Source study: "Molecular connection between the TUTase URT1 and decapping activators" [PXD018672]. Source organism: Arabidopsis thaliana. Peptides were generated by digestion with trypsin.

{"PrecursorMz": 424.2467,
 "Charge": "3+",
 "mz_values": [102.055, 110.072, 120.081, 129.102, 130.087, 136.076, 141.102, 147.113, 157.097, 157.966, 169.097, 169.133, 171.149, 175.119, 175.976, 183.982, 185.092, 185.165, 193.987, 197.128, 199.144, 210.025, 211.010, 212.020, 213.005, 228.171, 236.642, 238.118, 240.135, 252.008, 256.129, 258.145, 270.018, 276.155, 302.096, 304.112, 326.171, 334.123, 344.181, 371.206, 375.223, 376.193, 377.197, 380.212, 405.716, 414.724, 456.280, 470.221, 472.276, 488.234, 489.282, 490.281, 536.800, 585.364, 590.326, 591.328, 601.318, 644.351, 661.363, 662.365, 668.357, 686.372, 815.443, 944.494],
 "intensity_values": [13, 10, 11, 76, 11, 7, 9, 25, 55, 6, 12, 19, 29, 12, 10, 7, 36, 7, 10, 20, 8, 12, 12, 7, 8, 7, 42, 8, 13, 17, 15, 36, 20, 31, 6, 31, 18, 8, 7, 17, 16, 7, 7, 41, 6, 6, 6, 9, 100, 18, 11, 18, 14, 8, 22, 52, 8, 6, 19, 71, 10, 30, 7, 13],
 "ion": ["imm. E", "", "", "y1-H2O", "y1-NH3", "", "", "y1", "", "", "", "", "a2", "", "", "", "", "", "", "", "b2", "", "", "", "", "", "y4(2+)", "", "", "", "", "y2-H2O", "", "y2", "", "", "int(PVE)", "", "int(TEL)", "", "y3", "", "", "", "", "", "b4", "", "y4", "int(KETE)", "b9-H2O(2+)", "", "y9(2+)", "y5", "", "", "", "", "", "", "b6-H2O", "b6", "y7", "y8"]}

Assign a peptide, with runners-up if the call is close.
{"VVKETELPVEK": 0.99}

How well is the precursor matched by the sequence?
theoretical_mz=424.2466; error=+0.2 ppm.

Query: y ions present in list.
y1, y2, y3, y4, y5, y7, y8 and y9.

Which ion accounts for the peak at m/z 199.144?
Assignment for m/z 199.144: b2, i.e. the first 2 residues (VV), charge 1+.